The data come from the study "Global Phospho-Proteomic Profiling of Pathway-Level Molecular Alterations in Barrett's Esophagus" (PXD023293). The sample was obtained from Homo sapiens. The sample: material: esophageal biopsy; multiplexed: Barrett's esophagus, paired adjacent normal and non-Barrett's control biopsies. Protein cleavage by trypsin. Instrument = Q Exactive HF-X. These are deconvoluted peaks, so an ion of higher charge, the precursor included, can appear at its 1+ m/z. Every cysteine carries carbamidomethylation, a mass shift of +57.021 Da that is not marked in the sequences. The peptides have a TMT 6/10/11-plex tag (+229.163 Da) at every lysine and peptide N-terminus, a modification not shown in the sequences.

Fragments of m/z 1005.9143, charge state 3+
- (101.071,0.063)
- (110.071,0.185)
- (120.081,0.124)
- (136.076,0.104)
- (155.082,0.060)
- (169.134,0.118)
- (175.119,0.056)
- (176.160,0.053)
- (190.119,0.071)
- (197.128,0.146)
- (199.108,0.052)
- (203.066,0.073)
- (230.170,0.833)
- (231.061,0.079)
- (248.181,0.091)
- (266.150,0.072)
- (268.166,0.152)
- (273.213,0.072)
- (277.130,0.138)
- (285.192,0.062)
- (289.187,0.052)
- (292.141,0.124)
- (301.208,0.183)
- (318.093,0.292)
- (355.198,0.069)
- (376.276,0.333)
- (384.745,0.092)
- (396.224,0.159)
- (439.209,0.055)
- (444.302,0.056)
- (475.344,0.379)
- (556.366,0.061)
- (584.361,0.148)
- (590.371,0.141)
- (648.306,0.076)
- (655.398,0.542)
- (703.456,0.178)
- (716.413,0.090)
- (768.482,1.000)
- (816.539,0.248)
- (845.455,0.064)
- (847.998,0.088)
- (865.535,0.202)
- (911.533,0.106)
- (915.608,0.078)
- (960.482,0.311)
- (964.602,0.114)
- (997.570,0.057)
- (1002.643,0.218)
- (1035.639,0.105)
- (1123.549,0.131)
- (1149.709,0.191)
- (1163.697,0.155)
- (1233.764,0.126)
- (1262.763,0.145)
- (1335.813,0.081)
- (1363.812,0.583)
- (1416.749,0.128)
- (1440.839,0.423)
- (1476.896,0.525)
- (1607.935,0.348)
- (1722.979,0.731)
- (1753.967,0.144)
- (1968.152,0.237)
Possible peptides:
1) APSVALPVAQVPTDPGHFSVLLDVK (prob. 99%)
Monoisotopic mass: 3014.7210 Da
Error: +0.0 ppm
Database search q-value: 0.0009
Precursor neutral mass: 3014.721 Da
Order not fixed by the main ion series: P2-V4, P12-D14, P15-H17
Interpreted peaks:
- (101.071,0.063) = imm. Q
- (110.071,0.185) = imm. H
- (120.081,0.124) = imm. F
- (136.076,0.104) = ?
- (155.082,0.060) = internal-PG
- (169.134,0.118) = internal-PV-CO
- (175.119,0.056) = ?
- (176.160,0.053) = ?
- (190.119,0.071) = ?
- (197.128,0.146) = internal-PV
- (199.108,0.052) = internal-PT
- (203.066,0.073) = ?
- (230.170,0.833) = cleaved tag
- (231.061,0.079) = ?
- (248.181,0.091) = ?
- (266.150,0.072) = ?
- (268.166,0.152) = internal-PVA
- (273.213,0.072) = a(1)
- (277.130,0.138) = ?
- (285.192,0.062) = ?
- (289.187,0.052) = ?
- (292.141,0.124) = internal-PGH
- (301.208,0.183) = b(1)
- (318.093,0.292) = ?
- (355.198,0.069) = internal-PSVA
- (376.276,0.333) = y(1)
- (384.745,0.092) = ?
- (396.224,0.159) = internal-PVAQ
- (439.209,0.055) = internal-PGHF
- (444.302,0.056) = ?
- (475.344,0.379) = y(2)
- (556.366,0.061) = a(4)
- (584.361,0.148) = b(4)
- (590.371,0.141) = y(3)
- (648.306,0.076) = ?
- (655.398,0.542) = b(5)
- (703.456,0.178) = y(4)
- (716.413,0.090) = ?
- (768.482,1.000) = b(6)
- (816.539,0.248) = y(5)
- (845.455,0.064) = ?
- (847.998,0.088) = ?
- (865.535,0.202) = b(7)
- (911.533,0.106) = ?
- (915.608,0.078) = y(6)
- (960.482,0.311) = ?
- (964.602,0.114) = b(8)
- (997.570,0.057) = ?
- (1002.643,0.218) = y(7)
- (1035.639,0.105) = b(9)
- (1123.549,0.131) = ?
- (1149.709,0.191) = y(8)
- (1163.697,0.155) = b(10)
- (1233.764,0.126) = ?
- (1262.763,0.145) = b(11)
- (1335.813,0.081) = ?
- (1363.812,0.583) = ?
- (1416.749,0.128) = ?
- (1440.839,0.423) = y(11)
- (1476.896,0.525) = ?
- (1607.935,0.348) = ?
- (1722.979,0.731) = ?
- (1753.967,0.144) = y(14)
- (1968.152,0.237) = ?